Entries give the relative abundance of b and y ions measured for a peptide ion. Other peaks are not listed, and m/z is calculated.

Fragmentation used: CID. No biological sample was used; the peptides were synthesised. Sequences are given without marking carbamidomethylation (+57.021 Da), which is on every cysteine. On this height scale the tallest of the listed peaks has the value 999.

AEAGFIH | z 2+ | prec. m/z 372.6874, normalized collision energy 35
156.077 20 y1
201.087 490 b2
269.161 20 y2
272.124 100 b3
329.146 20 b4
337.169 20 y6^2+
416.229 20 y3
473.251 160 y4
544.288 999 y5

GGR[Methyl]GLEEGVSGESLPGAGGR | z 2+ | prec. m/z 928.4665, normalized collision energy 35
285.167 20 b3
289.162 20 y3
342.188 50 b4
360.199 30 y4
417.220 40 y5
455.272 60 b5
514.273 629 y6
571.775 20 b12^2+
584.315 370 b6
627.357 100 y7
671.833 10 b14^2+
713.358 500 b7
714.389 789 y8
720.360 20 b15^2+
757.876 20 y16^2+
770.379 40 b8
786.387 30 y17^2+
812.900 60 b18^2+
841.411 60 b19^2+
843.432 50 y9
869.448 80 b9
871.445 130 y18^2+
900.453 320 y10
956.480 40 b10
987.485 420 y11
1013.501 70 b11
1086.554 90 y12
1142.544 519 b12
1143.575 999 y13
1229.576 120 b13
1272.618 440 y14
1342.660 539 b14
1401.661 120 y15
1496.734 60 b16
1514.745 50 y16
1567.771 30 b17
1571.766 240 y17
1624.792 30 b18
1681.814 40 b19

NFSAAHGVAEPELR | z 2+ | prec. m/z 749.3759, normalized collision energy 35
262.119 60 b2
288.203 310 y2
349.151 20 b3
420.188 10 b4
428.209 30 b9^2+
491.225 50 b5
492.730 20 b10^2+
504.267 280 y9^2+
514.298 639 y4
539.786 100 y10^2+
575.304 110 y11^2+
618.820 400 y12^2+
628.284 360 b6
643.341 170 y5
685.305 130 b7
692.354 60 y13^2+
714.378 490 y6
784.374 270 b8
813.446 210 y7
855.411 150 b9
870.468 999 y8
984.453 509 b10
1007.527 599 y9
1078.564 190 y10
1149.601 70 y11
1210.549 240 b12
1236.633 100 y12
1323.633 40 b13

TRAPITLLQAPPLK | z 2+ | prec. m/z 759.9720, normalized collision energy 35
258.156 30 b2
260.197 20 y2
329.193 20 b3
357.250 110 y3
377.235 20 b7^2+
383.745 30 y7^2+
426.246 20 b4
433.777 10 b8^2+
440.287 20 y8^2+
454.302 669 y4
490.811 20 y9^2+
497.806 40 b9^2+
525.340 140 y5
533.324 40 b10^2+
539.330 70 b5
547.353 20 y10^2+
581.851 40 b11^2+
595.879 40 y11^2+
630.377 30 b12^2+
631.398 40 y12^2+
640.378 50 b6
653.398 90 y6
686.919 70 b13^2+
709.448 70 y13^2+
753.462 90 b7
766.482 30 y7
866.546 130 b8
879.566 40 y8
980.614 60 y9
994.604 260 b9
1065.641 999 b10
1093.698 20 y10
1162.694 60 b11
1190.751 70 y11
1259.747 10 b12
1261.788 80 y12
1372.831 80 b13

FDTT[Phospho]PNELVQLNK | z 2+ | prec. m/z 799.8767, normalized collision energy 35
261.156 120 y2
263.103 90 b2
357.729 70 y6^2+
364.150 60 b3
374.240 260 y3
422.250 50 y7^2+
479.272 40 y8^2+
502.298 639 y4
527.798 90 y9^2+
545.164 90 b4
601.367 380 y5
618.305 60 y10^2+
642.217 60 b5
668.829 420 y11^2+
714.451 460 y6
726.343 150 y12^2+
756.260 170 b6
843.493 130 y7
885.303 70 b7
957.536 60 y8
998.387 80 b8
1054.589 999 y9
1097.455 160 b9
1225.514 80 b10
1235.603 70 y10
1336.651 30 y11
1338.598 100 b11
1451.678 20 y12
1452.641 70 b12

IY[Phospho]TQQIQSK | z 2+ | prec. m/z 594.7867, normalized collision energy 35
234.145 80 y2
302.177 30 y5^2+
357.121 549 b2
362.203 150 y3
416.730 20 y7^2+
458.169 140 b3
475.287 280 y4
538.245 90 y8^2+
586.227 999 b4
603.346 140 y5
714.286 190 b5
731.405 140 y6
827.370 140 b6
832.452 939 y7
955.428 80 b7
1042.460 30 b8
1075.482 130 y8